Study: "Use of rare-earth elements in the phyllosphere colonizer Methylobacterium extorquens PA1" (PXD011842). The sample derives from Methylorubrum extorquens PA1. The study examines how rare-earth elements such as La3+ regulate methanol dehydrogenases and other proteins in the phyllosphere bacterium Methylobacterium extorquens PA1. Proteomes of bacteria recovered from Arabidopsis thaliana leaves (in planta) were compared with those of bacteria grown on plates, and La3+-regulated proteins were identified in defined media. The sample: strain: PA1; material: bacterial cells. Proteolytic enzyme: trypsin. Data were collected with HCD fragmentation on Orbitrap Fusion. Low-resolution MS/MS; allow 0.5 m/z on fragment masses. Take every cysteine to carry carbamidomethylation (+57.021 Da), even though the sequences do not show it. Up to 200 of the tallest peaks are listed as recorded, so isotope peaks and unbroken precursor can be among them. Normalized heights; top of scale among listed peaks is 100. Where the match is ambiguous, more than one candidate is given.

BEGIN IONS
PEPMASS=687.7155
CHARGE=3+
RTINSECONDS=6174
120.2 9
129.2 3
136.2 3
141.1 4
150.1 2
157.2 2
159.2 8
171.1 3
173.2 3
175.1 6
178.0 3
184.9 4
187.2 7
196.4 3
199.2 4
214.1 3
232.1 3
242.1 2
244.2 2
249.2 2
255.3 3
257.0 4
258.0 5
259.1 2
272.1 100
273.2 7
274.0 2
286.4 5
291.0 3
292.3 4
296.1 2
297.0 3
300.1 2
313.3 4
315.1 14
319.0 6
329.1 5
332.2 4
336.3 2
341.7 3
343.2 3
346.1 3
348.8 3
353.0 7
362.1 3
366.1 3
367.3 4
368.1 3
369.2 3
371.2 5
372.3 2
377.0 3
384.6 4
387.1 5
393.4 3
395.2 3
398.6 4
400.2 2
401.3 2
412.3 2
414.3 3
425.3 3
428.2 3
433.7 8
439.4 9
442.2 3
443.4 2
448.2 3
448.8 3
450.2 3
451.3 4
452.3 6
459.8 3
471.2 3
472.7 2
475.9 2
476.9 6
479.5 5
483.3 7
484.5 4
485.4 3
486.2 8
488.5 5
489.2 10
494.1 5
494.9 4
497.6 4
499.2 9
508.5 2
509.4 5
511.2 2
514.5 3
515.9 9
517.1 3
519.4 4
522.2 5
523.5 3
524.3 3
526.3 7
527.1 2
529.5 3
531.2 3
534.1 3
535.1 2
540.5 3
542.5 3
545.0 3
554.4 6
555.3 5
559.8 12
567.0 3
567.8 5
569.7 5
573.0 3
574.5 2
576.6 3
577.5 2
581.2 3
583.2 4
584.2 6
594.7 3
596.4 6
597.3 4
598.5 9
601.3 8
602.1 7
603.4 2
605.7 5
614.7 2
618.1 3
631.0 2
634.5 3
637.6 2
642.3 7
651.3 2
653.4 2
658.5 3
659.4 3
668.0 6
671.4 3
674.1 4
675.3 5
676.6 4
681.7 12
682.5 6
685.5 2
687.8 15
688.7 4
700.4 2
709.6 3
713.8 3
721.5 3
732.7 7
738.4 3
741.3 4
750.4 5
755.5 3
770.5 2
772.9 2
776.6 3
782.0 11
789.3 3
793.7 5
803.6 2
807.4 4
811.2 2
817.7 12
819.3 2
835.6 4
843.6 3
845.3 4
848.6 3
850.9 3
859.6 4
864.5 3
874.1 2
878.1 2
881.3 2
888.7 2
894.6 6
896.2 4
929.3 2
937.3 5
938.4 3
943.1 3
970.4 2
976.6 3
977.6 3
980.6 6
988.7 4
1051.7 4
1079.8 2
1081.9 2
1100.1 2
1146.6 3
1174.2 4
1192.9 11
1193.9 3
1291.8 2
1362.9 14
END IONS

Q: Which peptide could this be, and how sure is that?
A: GEQLAVLSVLAHEILTDPR (high, 99%)

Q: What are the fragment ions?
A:
175.1	y1
187.2	b2
272.1	y2
315.1	b3
387.1	y3
428.2	b4
499.2	b5
515.9	y14-H2O(3+) or y14-NH3(3+)
598.5	b6
601.3	y5
681.7	parent-H2O(3+)
782.0	y14(2+)
817.7	y15(2+)